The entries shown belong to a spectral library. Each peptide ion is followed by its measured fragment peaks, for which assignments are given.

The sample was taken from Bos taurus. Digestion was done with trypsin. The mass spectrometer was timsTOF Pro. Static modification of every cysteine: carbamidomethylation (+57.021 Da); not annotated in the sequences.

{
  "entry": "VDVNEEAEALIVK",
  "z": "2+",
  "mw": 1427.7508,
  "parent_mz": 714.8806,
  "mz_array": [244.165, 268.311, 298.216, 346.135, 358.166, 373.134, 444.176, 444.206, 453.197, 455.176, 469.155, 472.349, 479.170, 482.335, 485.665, 515.260, 521.915, 540.289, 543.383, 548.154, 551.229, 551.608, 569.956, 573.670, 580.256, 595.605, 596.607, 596.647, 598.823, 627.793, 628.340, 643.290, 656.374, 672.421, 673.304, 673.428, 681.380, 693.340, 697.859, 705.826, 706.366, 706.898, 730.355, 730.380, 743.459, 792.313, 795.344, 855.513, 872.501, 873.539, 874.449, 918.231, 918.482, 957.419, 1001.549, 1027.552, 1076.446, 1098.555, 1108.567, 1115.589, 1115.996, 1203.579, 1214.649, 1314.652],
  "intensity_array": [99, 87, 105, 102, 124, 152, 105, 88, 102, 238, 112, 134, 139, 83, 113, 103, 93, 119, 231, 93, 111, 98, 83, 98, 94, 86, 221, 139, 191, 98, 98, 181, 86, 155, 126, 228, 105, 86, 98, 106, 200, 94, 114, 424, 440, 94, 139, 102, 1000, 86, 102, 85, 117, 86, 546, 124, 130, 151, 144, 658, 98, 670, 417, 92],
  "annotation": ["", "", "", "", "", "int. NEE", "", "", "", "", "", "y4", "", "", "", "", "", "", "y5", "", "", "", "", "", "", "", "", "", "y11-18^2", "", "", "", "", "y6", "", "", "", "", "", "", "parent-17^2", "", "", "", "y7", "", "", "", "y8", "", "", "", "", "b9", "y9", "", "", "y10-17", "", "y10", "", "", "y11", ""]
}
Chance of being right: 0.99

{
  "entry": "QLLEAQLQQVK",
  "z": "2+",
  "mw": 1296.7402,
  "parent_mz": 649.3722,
  "mz_array": [214.155, 239.113, 240.095, 242.149, 292.200, 311.229, 330.793, 338.208, 356.120, 356.223, 368.778, 370.097, 374.239, 376.048, 379.200, 393.167, 398.234, 408.719, 418.851, 441.282, 442.820, 466.264, 489.714, 501.638, 502.293, 508.683, 513.697, 520.292, 538.286, 538.819, 543.766, 548.722, 557.811, 562.915, 563.329, 567.841, 576.823, 583.298, 592.146, 593.752, 615.375, 629.318, 640.366, 640.880, 641.235, 656.355, 686.436, 726.405, 743.440, 777.390, 797.459, 814.473, 814.497, 851.508, 925.507, 943.514, 952.557, 1015.554, 1018.551, 1035.547, 1039.593, 1056.584, 1056.602, 1142.403],
  "intensity_array": [265, 146, 160, 286, 108, 125, 141, 239, 140, 170, 185, 135, 171, 147, 136, 114, 127, 125, 128, 116, 137, 289, 159, 121, 114, 121, 231, 110, 227, 108, 253, 229, 205, 114, 202, 111, 207, 178, 121, 140, 675, 198, 962, 681, 125, 137, 159, 210, 424, 148, 139, 939, 143, 134, 197, 1000, 112, 271, 115, 111, 287, 447, 161, 110],
  "annotation": ["a2", "", "", "b2", "", "", "", "b3-17", "", "", "", "", "y3", "", "", "", "", "", "", "", "", "b4-18", "", "", "y4", "", "", "y9-17^2", "b5-17", "", "", "", "", "", "", "", "y10-17^2", "", "", "", "y5", "", "parent-18^2", "", "", "", "", "y6-17", "y6", "", "y7-17", "y7", "", "", "y8-18", "y8", "", "", "", "b9-17", "y9-17", "", "y9", ""]
}
Chance of being right: 0.99

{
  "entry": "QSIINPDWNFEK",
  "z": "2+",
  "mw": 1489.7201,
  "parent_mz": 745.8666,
  "mz_array": [216.097, 247.102, 258.146, 260.705, 277.152, 280.166, 311.165, 329.181, 359.188, 359.203, 390.177, 397.244, 403.144, 414.271, 415.276, 425.242, 442.266, 468.176, 476.257, 485.157, 493.277, 513.209, 514.213, 519.252, 525.233, 537.242, 537.260, 538.267, 538.301, 539.280, 556.298, 633.299, 655.289, 660.276, 670.323, 680.266, 683.879, 697.370, 699.350, 723.335, 723.365, 728.357, 734.333, 736.861, 749.307, 762.320, 792.367, 793.349, 806.335, 821.346, 838.367, 920.399, 935.424, 942.397, 1049.460, 1050.466, 1051.482, 1060.432, 1071.544, 1137.520, 1162.541, 1162.566, 1275.642, 1472.708],
  "intensity_array": [54, 37, 65, 45, 43, 42, 75, 43, 40, 51, 63, 45, 41, 43, 65, 92, 79, 72, 42, 54, 93, 36, 38, 56, 54, 43, 81, 87, 117, 73, 53, 38, 42, 98, 96, 65, 36, 40, 58, 144, 44, 96, 38, 360, 42, 38, 43, 42, 36, 67, 93, 52, 1000, 38, 270, 283, 85, 58, 42, 38, 299, 98, 282, 868],
  "annotation": ["b2", "", "y2-18", "", "", "", "b3-18", "b3", "", "", "", "", "", "a4", "", "b4-17", "b4", "", "", "", "", "int. NPDW", "", "y4-18", "y8^2", "", "y4", "", "b5-18", "b5-17", "b5", "", "", "int. PDWNF", "", "", "", "", "", "y5", "", "", "", "parent-18^2", "", "", "", "", "", "y6-17", "y6", "", "y7", "", "y8", "y8 M+1", "b9-17", "", "", "", "y9", "", "y10", ""]
}
Chance of being right: 0.99